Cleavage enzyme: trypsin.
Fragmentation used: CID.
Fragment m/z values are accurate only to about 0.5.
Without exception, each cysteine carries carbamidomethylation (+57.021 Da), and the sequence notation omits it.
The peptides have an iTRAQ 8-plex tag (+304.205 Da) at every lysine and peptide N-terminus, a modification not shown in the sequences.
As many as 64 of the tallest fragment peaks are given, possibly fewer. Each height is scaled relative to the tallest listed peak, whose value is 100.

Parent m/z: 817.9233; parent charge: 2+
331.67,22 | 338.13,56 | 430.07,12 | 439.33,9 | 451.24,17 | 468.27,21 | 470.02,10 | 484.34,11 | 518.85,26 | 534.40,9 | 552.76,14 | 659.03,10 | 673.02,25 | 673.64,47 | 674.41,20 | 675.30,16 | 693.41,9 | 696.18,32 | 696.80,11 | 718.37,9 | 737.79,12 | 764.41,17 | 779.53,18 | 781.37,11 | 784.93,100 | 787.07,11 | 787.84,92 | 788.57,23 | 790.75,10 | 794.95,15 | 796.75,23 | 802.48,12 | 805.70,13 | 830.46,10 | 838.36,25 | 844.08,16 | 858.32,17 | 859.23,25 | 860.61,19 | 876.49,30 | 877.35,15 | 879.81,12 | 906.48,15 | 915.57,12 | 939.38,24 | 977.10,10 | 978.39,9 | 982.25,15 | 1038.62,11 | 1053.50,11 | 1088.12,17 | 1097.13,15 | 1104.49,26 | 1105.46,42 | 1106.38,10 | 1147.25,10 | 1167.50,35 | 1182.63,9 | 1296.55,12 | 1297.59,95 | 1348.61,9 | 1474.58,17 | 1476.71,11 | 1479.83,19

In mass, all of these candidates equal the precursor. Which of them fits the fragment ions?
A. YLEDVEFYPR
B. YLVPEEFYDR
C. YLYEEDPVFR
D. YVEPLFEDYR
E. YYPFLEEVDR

D
Matches among the b and y ions: 3 for A, 6 for B, 2 for C, 11 for D and 2 for E.

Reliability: near certain
Peak identities: 338.13: y2, 468.27: b1, 696.18: b3, 906.48: b5, 939.38: y7, 1053.50: b6, 1167.50: y9, 1182.63: b7, 1297.59: b8